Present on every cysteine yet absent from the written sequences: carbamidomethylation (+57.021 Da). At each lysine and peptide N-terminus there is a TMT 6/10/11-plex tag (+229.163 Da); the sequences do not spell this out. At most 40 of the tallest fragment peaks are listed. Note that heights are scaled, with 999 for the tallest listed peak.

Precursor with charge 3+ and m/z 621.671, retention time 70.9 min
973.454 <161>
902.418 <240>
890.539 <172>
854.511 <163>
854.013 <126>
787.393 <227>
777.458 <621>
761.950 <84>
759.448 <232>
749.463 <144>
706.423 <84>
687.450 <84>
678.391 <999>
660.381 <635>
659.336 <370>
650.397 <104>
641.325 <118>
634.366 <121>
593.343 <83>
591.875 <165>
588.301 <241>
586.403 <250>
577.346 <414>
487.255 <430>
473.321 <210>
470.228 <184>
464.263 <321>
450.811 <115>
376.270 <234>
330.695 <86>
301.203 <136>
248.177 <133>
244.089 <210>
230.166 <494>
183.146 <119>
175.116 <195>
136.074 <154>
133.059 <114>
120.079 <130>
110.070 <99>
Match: AYLTVLADQATPTNR, probability 99%
Chemical formula: C79[13C]4H136N21[15N]O26
Theoretical neutral mass: 1862.0101 Da
Backbone bonds with an ion: 12 of 14
Protein's organism: Mus musculus
Neutral mass: 1861.991 Da
Residues the ladder does not order: P12-N14
Fragment assignments: 678.39 b4, 660.38 b4-H2O, 777.46 b5, 230.17 tag ion, 487.26 y4, 577.35 b3, 659.34 y6, 464.26 b2, 588.30 y5, 902.42 y8, 759.45 b5-H2O, 787.39 y7, 244.09 internal DQ, 175.12 y1, 470.23 y4-NH3, 890.54 b6, 973.45 y9, 136.07 imm. Y, 749.46 a5, 301.20 b1, 641.33 y6-H2O, 650.40 a4

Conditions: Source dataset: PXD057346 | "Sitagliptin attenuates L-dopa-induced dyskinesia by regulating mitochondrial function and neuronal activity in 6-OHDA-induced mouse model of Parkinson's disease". This sample is of Mus musculus origin. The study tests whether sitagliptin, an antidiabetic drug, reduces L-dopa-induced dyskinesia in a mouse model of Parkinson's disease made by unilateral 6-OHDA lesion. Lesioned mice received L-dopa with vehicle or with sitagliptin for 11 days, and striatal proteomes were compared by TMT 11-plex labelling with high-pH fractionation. Sample details: run type: fraction series; material: striatum; mixed conditions: vehicle + L-dopa and sitagliptin + L-dopa; fraction: fraction 09. The proteins were cleaved with trypsin. Acquisition details: instrument Orbitrap Exploris 240, fragmentation HCD.